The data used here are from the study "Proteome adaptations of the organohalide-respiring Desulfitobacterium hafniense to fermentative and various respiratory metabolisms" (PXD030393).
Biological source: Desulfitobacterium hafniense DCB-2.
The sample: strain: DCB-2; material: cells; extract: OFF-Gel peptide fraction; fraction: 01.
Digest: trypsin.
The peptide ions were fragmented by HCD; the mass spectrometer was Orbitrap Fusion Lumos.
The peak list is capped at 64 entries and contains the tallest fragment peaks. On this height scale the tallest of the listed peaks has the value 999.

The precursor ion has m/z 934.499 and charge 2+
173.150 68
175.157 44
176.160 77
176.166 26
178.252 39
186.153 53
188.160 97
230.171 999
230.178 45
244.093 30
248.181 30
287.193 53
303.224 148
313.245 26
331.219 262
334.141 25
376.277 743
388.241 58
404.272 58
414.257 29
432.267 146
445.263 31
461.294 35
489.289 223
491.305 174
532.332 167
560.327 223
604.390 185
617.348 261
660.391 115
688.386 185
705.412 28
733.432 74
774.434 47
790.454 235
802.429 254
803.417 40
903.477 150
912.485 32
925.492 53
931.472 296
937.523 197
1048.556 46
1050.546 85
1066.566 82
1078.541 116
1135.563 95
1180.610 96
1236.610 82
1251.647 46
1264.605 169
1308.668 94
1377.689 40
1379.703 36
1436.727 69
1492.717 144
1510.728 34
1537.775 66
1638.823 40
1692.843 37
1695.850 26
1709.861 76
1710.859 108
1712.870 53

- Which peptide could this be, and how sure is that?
  1) [TMT6plex]-TTGAGANEFGELDK[TMT6plex] | 99%

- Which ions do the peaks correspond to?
  230.171 -> whole tag; 244.093 -> NE internal; 303.224 -> a1; 331.219 -> b1; 334.141 -> EFG internal; 376.277 -> y1; 404.272 -> a2; 414.257 -> b2-H2O; 432.267 -> b2; 461.294 -> a3; 489.289 -> b3; 491.305 -> y2; 532.332 -> a4; 560.327 -> b4; 604.390 -> y3; 617.348 -> b5; 660.391 -> a6; 688.386 -> b6; 733.432 -> y4; 774.434 -> a7; 790.454 -> y5; 802.429 -> b7; 903.477 -> a8; 925.492 -> precursor-H2O++; 931.472 -> b8; 937.523 -> y6; 1048.556 -> y7-H2O; 1050.546 -> a9; 1066.566 -> y7; 1078.541 -> b9; 1135.563 -> b10; 1180.610 -> y8; 1236.610 -> a11; 1251.647 -> y9; 1264.605 -> b11; 1308.668 -> y10; 1377.689 -> b12; 1379.703 -> y11; 1436.727 -> y12; 1492.717 -> b13; 1537.775 -> y13

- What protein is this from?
  Leucine--tRNA ligase (leuS, B8FUR3), residues 650 to 663.

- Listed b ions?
  b1, b2, b3, b4, b5, b6, b7, b8, b9, b10, b11, b12 and b13.

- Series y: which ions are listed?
  y1, y2, y3, y4, y5, y6, y7, y8, y9, y10, y11, y12 and y13.